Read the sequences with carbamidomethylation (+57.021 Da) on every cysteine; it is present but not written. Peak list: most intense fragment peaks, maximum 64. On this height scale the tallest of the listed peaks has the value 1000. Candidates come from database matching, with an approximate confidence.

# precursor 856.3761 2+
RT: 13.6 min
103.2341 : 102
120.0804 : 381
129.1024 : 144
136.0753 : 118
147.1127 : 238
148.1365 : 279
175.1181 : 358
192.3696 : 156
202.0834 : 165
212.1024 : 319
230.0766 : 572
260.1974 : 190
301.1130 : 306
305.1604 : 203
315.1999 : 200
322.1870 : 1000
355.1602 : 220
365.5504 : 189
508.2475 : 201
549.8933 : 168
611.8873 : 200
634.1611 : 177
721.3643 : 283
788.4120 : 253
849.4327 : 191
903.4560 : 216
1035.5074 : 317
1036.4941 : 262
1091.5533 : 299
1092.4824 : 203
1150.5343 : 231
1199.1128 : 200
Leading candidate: NDANFDWQNVADFR (very strong)
Modifications: none
Mass error: -0.6 ppm
Bond coverage: 9 of 13
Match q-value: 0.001
Observed mass: 1710.738 Da
Fragment matches: 175.1181: y1 +R, 322.1870: y2 +F, 508.2475: y4 +AD, 721.3643: y6 +NV, 849.4327: y7 +Q, 1035.5074: y8 +W, 1150.5343: y9 +D, 230.0766: b2 +ND, 301.1130: b3 +A, 305.1604: y2-NH3, 202.0834: a2, 120.0804: imm F

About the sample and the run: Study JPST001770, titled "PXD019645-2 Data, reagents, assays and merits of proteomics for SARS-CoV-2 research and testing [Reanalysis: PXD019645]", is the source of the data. Enzyme: trypsin. The measurements were made on Orbitrap Fusion Lumos.